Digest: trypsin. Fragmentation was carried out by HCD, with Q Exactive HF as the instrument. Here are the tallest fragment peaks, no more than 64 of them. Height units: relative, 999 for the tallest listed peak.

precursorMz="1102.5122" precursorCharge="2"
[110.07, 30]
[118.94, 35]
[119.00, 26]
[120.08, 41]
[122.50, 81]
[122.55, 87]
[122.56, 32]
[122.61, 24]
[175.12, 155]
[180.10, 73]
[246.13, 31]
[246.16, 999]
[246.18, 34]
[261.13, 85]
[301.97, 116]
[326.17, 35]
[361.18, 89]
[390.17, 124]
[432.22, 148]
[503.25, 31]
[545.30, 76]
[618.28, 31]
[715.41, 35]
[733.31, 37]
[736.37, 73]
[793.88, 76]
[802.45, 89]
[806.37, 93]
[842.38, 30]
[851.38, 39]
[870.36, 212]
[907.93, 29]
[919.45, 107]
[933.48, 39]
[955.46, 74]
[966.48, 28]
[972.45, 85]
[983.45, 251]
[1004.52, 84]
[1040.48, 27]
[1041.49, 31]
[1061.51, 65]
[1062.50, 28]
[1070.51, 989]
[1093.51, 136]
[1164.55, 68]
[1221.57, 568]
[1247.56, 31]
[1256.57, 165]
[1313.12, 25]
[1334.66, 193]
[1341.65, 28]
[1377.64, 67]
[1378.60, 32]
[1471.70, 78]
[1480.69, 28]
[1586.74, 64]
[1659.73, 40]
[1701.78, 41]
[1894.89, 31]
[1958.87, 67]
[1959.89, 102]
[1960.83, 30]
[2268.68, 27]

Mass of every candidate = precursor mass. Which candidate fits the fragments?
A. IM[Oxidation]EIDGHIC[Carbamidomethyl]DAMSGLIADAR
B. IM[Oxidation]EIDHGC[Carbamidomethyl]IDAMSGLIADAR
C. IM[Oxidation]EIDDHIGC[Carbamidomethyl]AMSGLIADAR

The answer is C.

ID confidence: almost certain, 99%
Fragment ions: {"H immonium": 110.07, "y1": 175.12, "y2": 246.16, "b2": 261.13, "b3-64": 326.17, "y3": 361.18, "b3": 390.17, "y4": 432.22, "b4": 503.25, "y5": 545.30, "b5": 618.28, "y7": 715.41, "b6": 733.31, "y14^2": 736.37, "y15^2": 793.88, "y8": 802.45, "b7-64": 806.37, "y16-18^2": 842.38, "y16^2": 851.38, "b7": 870.36, "y17^2": 907.93, "b8-64": 919.45, "y9": 933.48, "y18^2": 972.45, "b8": 983.45, "y10": 1004.52, "b9": 1040.48, "b9 isotope": 1041.49, "p-64^2": 1070.51, "p-18^2": 1093.51, "y11": 1164.55, "y12": 1221.57, "y13": 1334.66, "y15": 1586.74, "b15": 1659.73, "y16": 1701.78, "b18": 1958.87}